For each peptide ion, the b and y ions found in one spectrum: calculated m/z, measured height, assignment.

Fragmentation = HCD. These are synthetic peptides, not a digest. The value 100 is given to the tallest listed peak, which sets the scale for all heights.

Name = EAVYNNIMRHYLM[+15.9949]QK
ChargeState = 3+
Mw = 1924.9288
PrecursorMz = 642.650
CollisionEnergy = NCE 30
Peak m/z;I(rel) %;ion
147.113;12;y1
201.087;40;b2
275.171;6;y2
300.155;7;b3
422.207;10;y3
496.261;7;y7^2
535.291;7;y4
561.781;11;y8^2
618.323;9;y9^2
675.344;17;y10^2
698.354;5;y5
732.366;66;y11^2
813.898;100;y12^2
835.413;5;y6
863.432;36;y13^2
890.419;2;b14^2
898.950;9;y14^2

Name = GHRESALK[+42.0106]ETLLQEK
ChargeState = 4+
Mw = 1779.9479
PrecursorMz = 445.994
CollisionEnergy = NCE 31
Peak m/z;I(rel) %;ion
147.113;71;y1
276.155;31;y2
319.654;23;b6^2
376.196;12;b7^2
384.532;8;b10^3
404.214;31;y3
461.249;87;b8^2
517.298;100;y4
525.770;26;b9^2
576.294;12;b10^2
630.382;52;y5
638.300;37;b6
731.430;9;y6
751.385;51;b7
921.490;8;b8

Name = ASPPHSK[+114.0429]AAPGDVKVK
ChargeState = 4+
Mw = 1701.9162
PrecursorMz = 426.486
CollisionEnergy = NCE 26
Peak m/z;I(rel) %;ion
147.113;4;y1
159.076;42;b2
237.176;29;y4^2
246.181;4;y2
371.727;95;y7^2
374.276;7;y3
405.235;3;y11^3
407.245;8;y8^2
445.728;5;b8^2
450.921;4;y12^3
473.345;8;y4
483.272;20;y13^3
515.623;82;y14^3
544.634;7;y15^3
588.372;5;y5
607.349;4;y11^2
615.797;1;b12^2
645.393;18;y6
675.878;3;y12^2
724.404;16;y13^2
742.446;100;y7
813.483;7;y8
884.520;4;y9
890.448;3;b8